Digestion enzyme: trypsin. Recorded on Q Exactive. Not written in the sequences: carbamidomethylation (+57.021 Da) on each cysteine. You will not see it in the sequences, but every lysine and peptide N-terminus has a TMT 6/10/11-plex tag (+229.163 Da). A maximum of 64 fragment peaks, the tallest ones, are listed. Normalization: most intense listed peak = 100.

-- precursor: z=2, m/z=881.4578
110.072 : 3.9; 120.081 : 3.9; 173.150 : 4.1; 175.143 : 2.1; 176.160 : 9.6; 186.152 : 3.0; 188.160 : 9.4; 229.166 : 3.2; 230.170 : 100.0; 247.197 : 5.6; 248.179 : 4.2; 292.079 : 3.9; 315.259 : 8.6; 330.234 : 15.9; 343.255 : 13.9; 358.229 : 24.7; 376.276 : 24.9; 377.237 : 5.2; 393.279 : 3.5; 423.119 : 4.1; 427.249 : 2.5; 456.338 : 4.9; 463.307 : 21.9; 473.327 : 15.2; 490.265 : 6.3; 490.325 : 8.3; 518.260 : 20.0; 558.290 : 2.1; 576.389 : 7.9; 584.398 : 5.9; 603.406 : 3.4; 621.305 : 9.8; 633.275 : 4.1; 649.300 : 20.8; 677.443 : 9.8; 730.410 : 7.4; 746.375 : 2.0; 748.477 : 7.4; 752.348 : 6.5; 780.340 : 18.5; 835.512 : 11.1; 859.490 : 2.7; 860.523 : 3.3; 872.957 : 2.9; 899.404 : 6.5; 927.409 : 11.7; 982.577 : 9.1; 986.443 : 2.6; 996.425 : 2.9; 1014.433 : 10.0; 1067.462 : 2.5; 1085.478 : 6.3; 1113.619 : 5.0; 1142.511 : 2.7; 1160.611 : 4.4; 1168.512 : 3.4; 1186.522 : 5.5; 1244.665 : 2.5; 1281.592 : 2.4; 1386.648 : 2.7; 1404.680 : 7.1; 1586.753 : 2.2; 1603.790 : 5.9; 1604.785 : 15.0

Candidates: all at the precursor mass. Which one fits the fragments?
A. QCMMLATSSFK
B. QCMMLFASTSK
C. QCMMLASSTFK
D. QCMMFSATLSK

Answer: D
b and y ions matched in the spectrum: 10 for A, 11 for B, 10 for C and 19 for D.

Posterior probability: 0.99
Peak labels: 376.276 is y1; 463.307 is y2; 576.389 is y3; 677.443 is y4; 748.477 is y5; 835.512 is y6; 982.577 is y7; 1113.619 is y8; 1244.665 is y9; 1404.680 is y10; 358.229 is b1; 518.260 is b2; 649.300 is b3; 780.340 is b4; 927.409 is b5; 1014.433 is b6; 1085.478 is b7; 1186.522 is b8; 1386.648 is b10; 996.425 is b6-H2O; 1067.462 is b7-H2O; 1168.512 is b8-H2O; 1281.592 is b9-H2O; 330.234 is a1; 490.265 is a2; 621.305 is a3; 752.348 is a4; 986.443 is a6; 292.079 is int(CM); 423.119 is int(CMM); 120.081 is Imm-F; 230.170 is tag ion